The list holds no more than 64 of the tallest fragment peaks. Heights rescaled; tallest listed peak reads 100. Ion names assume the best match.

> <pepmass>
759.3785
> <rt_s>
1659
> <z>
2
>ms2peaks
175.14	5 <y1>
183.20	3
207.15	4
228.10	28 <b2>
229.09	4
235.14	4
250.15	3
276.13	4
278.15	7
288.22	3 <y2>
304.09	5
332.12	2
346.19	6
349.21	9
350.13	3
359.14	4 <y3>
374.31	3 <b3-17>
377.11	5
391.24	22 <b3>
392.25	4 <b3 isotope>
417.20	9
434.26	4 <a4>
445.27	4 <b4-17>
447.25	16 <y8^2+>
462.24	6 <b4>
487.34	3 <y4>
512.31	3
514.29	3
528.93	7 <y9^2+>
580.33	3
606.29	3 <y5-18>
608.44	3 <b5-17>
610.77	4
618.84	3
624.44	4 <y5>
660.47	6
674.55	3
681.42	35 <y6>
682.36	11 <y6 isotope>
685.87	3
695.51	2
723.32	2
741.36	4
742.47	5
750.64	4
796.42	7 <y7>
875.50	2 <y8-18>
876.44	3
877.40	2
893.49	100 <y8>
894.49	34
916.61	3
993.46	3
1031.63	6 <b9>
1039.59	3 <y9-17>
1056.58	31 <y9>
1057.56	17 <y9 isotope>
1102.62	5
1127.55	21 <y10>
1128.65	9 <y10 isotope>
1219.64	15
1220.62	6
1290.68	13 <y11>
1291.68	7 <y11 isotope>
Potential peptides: {"LNYAYPDGHQAIR": "near certain, 99%"}
Modifications: none
Molecular formula: C68H100N20O20
Monoisotopic mass: 1516.7423 Da
Measured neutral mass: 1516.742 Da

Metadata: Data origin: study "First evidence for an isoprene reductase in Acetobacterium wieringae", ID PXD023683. Experimental condition: organism: enrichment culture (Acetobacterium wieringae and Comamonas sp.); material: cells; medium: H2/bicarbonate minimal medium; treatment: isoprene; time: 10 days. Cleaved with trypsin. Instrument: Orbitrap Fusion Lumos, HCD. Fragments were measured at unit resolution, so match them within 0.5 m/z.